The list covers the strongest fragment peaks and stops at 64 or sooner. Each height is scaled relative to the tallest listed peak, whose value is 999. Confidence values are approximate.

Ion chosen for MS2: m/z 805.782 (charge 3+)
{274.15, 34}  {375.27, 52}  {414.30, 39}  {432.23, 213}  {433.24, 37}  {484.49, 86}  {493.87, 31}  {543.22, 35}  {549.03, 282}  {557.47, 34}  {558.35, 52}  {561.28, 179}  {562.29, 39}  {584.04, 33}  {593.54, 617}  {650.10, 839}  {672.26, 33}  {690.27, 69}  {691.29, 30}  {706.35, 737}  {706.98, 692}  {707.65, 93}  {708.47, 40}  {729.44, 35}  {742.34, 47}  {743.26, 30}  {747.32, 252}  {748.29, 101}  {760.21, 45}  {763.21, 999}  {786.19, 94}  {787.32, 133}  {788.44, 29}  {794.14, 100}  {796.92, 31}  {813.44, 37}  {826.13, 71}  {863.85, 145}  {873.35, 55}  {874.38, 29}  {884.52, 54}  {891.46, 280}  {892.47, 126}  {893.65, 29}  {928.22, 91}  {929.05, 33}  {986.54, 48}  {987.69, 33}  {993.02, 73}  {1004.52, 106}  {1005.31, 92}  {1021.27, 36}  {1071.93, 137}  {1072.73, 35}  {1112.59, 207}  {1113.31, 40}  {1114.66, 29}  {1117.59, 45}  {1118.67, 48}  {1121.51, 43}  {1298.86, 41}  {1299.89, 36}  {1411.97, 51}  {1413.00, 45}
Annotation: 274.15 y2; 375.27 y3; 414.30 y4-H2O; 432.23 y4; 433.24 y4 M+1; 543.22 y5-H2O; 558.35 b4; 561.28 y5; 562.29 y5 M+1; 593.54 b11^2; 650.10 b12^2; 672.26 y6-H2O; 690.27 y6; 691.29 y6 M+1; 706.35 b13^2; 729.44 y7-H2O; 742.34 b6; 747.32 y7; 748.29 y7 M+1; 763.21 b14^2; 787.32 y8-NH3; 788.44 y8-NH3 M+1; 813.44 b7; 826.13 b16-H2O^2; 863.85 b17^2; 873.35 y9-H2O; 884.52 b8; 891.46 y9; 892.47 y9 M+1; 928.22 b18^2; 986.54 y10-H2O; 987.69 y10-H2O M+1; 1004.52 y10; 1071.93 b21^2; 1112.59 b22-H2O^2 or b22-NH3^2; 1114.66 b10; 1117.59 y11; 1298.86 b12; 1299.89 b12 M+1
ID: [TMT6plex]-GAVTALAATEALILSGGEEGTVR
Probability: 0.99
Also possible: none
Mods: a TMT 6/10/11-plex tag on the N-terminus | Chemical formula: C101[13C]4H180N27[15N]O36 | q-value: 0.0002 | Source protein: Clathrin heavy chain (PAPYR_3055, A0ABQ8UVL9) | Protein positions: 360-382 | Taxon: Paratrimastix pyriformis | Observed mass: 2414.324 Da | Residues the ladder does not order: G1-T4, A5-L6, T9-E10, S15-G16, V22-R23

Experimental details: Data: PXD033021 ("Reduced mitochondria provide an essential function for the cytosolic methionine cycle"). Sample organism: Paratrimastix pyriformis. Recorded for this sample: material: cells; tmt channels: differential centrifugation subcellular fractions (LOPIT). Proteins were subjected to digestion with trypsin. Measured on Orbitrap Fusion (CID). The fragment scans are low resolution (about ±0.5 m/z).